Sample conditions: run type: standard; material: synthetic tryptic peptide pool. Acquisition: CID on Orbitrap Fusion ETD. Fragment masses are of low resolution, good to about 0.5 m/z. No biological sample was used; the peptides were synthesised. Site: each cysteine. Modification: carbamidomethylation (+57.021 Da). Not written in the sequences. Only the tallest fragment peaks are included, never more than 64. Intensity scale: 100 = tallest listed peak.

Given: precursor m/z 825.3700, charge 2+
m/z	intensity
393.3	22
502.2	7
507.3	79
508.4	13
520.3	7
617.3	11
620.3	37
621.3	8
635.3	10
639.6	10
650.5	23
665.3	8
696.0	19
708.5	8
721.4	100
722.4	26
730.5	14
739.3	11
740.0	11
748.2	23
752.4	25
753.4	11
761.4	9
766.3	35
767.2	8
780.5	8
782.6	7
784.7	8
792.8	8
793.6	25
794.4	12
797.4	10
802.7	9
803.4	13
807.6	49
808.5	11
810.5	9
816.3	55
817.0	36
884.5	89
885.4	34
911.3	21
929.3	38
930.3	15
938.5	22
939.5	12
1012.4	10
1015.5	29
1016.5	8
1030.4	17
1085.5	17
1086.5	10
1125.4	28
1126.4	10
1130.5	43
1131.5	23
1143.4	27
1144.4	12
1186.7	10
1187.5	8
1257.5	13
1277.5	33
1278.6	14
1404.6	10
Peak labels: [(393.3, "y3"), (507.3, "y4"), (620.3, "y5"), (721.4, "y6"), (884.5, "y7"), (1015.5, "y8"), (1130.5, "y9"), (1277.5, "y10"), (639.6, "y10++"), (696.0, "y11++"), (739.3, "y12++"), (520.3, "b5"), (635.3, "b6"), (766.3, "b7"), (929.3, "b8"), (1030.4, "b9"), (1143.4, "b10"), (1257.5, "b11"), (1404.6, "b12"), (502.2, "b5-H2O"), (617.3, "b6-H2O"), (748.2, "b7-H2O"), (911.3, "b8-H2O"), (1012.4, "b9-H2O"), (1125.4, "b10-H2O"), (816.3, "prec-H2O++"), (508.4, "y4 M+1"), (621.3, "y5 M+1"), (722.4, "y6 M+1"), (767.2, "b7 M+1"), (885.4, "y7 M+1"), (930.3, "b8 M+1"), (1016.5, "y8 M+1"), (1126.4, "b10-H2O M+1"), (1131.5, "y9 M+1"), (1144.4, "b10 M+1"), (1278.6, "y10 M+1")]
Peptide: GDSLM[+15.9949]DMYTLNFAR [99%]
Monoisotopic mass: 1648.7225 Da
Precursor mass error: +1.8 ppm
Intensity explained: 71%
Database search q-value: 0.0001
Residues the ladder does not order: G1-D2, A13-R14